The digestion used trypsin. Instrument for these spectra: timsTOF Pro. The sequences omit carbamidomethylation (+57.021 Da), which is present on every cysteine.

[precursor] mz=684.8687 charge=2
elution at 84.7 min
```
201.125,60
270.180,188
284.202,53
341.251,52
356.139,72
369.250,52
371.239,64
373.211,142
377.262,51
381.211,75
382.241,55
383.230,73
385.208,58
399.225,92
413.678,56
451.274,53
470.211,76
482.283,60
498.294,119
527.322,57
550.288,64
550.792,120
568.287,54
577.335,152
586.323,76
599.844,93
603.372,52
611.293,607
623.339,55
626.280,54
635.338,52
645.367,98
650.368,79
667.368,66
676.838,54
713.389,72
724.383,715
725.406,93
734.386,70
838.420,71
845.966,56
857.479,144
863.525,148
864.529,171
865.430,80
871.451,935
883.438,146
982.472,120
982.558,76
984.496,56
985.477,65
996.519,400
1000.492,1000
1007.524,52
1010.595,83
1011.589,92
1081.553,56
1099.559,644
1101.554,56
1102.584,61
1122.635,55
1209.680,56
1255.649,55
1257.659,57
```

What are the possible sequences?
LGVVEFLCLYR [99%]

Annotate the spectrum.
1000.492 (y7), 871.451 (y6), 724.383 (y5), 1099.559 (y8), 611.293 (y4), 270.180 (b3), 982.472 (y7-H2O), 498.294 (b5), 645.367 (b6), 550.288 (y8²⁺), 385.208 (internal GVVE), 1081.553 (y8-H2O), 1255.649 (y10), 451.274 (y3), 369.250 (b4)

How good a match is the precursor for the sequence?
Taking 684.8708 as the calculated m/z, the error equals -3.1 ppm.

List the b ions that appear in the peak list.
b3, b4, b5 and b6.

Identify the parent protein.
ZMYM2-like/QRICH1 C-terminal domain-containing protein (EDS130_LOCUS19410, A0A814N9D1, Adineta ricciae), residues 588 to 598; it is shared, with other genes numbering 7.

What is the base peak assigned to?
The peak at m/z 1000.492 belongs to y7, i.e. the last 7 residues (EFLCLYR), charge 1+.